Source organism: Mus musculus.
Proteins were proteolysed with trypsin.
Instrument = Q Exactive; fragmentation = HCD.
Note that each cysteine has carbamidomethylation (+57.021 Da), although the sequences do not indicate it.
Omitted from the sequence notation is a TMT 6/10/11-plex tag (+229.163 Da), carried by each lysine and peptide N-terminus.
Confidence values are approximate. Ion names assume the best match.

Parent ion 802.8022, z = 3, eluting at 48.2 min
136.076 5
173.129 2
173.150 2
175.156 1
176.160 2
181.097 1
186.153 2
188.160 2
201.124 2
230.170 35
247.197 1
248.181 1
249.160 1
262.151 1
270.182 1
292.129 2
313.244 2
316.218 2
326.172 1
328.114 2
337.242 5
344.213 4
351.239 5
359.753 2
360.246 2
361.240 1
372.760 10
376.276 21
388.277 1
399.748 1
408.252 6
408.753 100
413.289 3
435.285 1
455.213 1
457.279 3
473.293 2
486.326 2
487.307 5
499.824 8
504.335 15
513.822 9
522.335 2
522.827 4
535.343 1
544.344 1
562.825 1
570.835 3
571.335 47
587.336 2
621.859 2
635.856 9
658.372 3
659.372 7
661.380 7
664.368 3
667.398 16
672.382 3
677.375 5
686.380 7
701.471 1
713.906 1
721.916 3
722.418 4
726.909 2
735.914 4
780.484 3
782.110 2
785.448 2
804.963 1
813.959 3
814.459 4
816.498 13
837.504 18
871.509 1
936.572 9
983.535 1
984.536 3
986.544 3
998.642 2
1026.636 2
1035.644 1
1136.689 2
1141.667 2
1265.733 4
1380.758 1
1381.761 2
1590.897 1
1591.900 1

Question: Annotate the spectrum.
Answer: 376.276 -> y1, 504.335 -> y2, 667.398 -> y3, 780.484 -> y4, 837.504 -> y5, 936.572 -> y6, 1035.644 -> y7, 1136.689 -> y8, 1265.733 -> y9, 1380.758 -> y10, 1590.897 -> y12, 344.213 -> b1, 701.471 -> b2, 351.239 -> b2++, 816.498 -> b3, 408.753 -> b3++, 457.279 -> b4++, 1026.636 -> b5, 513.822 -> b5++, 1141.667 -> b6, 571.335 -> b6++, 635.856 -> b7++, 686.380 -> b8++, 735.914 -> b9++, 785.448 -> b10++, 813.959 -> b11++, 486.326 -> y2-H2O, 487.307 -> y2-NH3, 399.748 -> b3-H2O++, 562.825 -> b6-NH3++, 677.375 -> b8-H2O++, 726.909 -> b9-H2O++, 316.218 -> a1, 998.642 -> a5, 173.129 -> int TV-CO, 201.124 -> int TV, 270.182 -> int VGL, 292.129 -> int YQ, 326.172 -> int DPL, 455.213 -> int PLN[Deamidated]E, 473.293 -> int KD, 136.076 -> Imm-Y, 230.170 -> cleaved tag, 814.459 -> b11++ M+1, 1381.761 -> y10 M+1, 1591.900 -> y12 M+1

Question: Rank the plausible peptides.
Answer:
  NKDPLN[Deamidated]ETVVGLYQK	99%

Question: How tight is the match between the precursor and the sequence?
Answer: From the calculated m/z, 802.7998, an error of +3.0 ppm follows.

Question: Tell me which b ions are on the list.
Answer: b1, b2, b3, b4, b5, b6, b7, b8, b9, b10 and b11.

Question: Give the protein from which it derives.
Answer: Myosin-2 (Myh2, G3UW82), residues 600 to 614 (not unique: other genes encoding it, 6).